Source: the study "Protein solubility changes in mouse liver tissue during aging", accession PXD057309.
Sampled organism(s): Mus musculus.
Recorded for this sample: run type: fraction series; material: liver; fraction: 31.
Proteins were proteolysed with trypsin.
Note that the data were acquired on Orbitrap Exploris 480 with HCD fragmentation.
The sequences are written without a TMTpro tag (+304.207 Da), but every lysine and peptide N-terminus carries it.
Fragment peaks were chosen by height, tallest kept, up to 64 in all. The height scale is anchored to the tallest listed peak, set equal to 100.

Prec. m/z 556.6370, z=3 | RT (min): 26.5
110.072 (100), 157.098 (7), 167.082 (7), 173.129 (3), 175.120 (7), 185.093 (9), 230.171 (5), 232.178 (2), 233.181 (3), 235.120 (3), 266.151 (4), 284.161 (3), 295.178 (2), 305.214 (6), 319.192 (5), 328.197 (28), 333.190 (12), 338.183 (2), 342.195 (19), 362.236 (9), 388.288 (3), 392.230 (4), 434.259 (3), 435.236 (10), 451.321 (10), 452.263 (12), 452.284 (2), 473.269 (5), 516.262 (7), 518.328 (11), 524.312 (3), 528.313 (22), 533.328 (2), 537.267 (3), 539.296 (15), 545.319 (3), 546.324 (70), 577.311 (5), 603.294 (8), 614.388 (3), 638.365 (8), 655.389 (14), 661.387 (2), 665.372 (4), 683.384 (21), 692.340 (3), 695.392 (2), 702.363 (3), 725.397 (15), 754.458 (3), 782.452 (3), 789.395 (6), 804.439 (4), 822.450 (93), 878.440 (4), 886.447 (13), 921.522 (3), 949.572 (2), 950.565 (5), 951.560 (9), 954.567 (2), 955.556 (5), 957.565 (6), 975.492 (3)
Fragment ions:
y(1): 175.120
y(4): 516.262
y(5): 603.294
y(6): 702.363
y(7): 789.395
y(8): 886.447
b(1): 362.236
b(3): 546.324
b(4): 683.384
b(4)^2+: 342.195
b(5): 782.452
y(4)-CH4SO: 452.263
y(5)-CH4SO: 539.296
y(6)-CH4SO: 638.365
y(7)-CH4SO: 725.397
y(8)-CH4SO: 822.450
y(9)-CH4SO: 921.522
b(3)-H2O: 528.313
b(4)-H2O: 665.372
b(4)-H2O^2+: 333.190
a(3): 518.328
a(4): 655.389
a(5): 754.458
internal-PS-CO: 157.098
internal-PS-H2O: 167.082
internal-PS: 185.093
internal-VPS-H2O: 266.151
internal-VPS: 284.161
imm. H: 110.072
cleaved tag: 305.214
Ranked matches:
#1 GPSHVPSVSPPM[+15.9949]R (confidence 0.99)
Modified residues: oxidation on M12 | Monoisotopic mass: 1666.8786 Da | Mass error: +6.4 ppm | Explained intensity: 76% | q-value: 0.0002 | Organism: Mus musculus | Neutral mass: 1666.889 Da